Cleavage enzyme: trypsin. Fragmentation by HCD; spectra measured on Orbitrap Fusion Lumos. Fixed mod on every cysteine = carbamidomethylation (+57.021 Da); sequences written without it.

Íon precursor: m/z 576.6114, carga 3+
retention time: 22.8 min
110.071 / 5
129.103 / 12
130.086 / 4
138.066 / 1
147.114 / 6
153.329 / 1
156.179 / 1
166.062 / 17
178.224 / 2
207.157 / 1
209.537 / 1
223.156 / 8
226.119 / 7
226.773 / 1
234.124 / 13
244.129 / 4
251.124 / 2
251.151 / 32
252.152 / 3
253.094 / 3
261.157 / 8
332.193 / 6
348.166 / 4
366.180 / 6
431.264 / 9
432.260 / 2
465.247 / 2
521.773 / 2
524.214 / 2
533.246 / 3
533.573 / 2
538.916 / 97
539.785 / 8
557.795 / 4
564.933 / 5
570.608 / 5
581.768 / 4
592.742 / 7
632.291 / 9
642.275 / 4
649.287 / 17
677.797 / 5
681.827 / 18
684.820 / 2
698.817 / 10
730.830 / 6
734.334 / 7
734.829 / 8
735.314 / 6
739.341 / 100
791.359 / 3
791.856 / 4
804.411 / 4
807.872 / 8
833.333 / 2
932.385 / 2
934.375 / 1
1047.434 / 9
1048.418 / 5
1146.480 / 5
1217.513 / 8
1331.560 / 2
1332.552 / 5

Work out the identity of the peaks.
mz,ion
147.114,y1 +K
261.157,y2 +N
332.193,y3 +A
431.264,y4 +V
581.768,y10++
632.291,y11++ +T
681.827,y12++ +V
739.341,y13++ +D
807.872,y14++ +H
538.916,y14+++
251.151,b2 +IH
366.180,b3 +D
465.247,b4 +V
649.287,b11++
698.817,b12++ +V
734.334,b13++ +A
791.359,b14++ +N
129.103,y1-H2O
130.086,y1-NH3
244.129,y2-NH3
932.385,y8-NH3
730.830,y13-NH3++
348.166,b3-H2O
223.156,a2
570.608,prec-H2O+++
253.094,internal HD
110.071,immonium H
734.829,b13++ iso1
791.856,b14++ iso1

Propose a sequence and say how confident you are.
IHDVTGRDCQDVANK
Probability: 0.99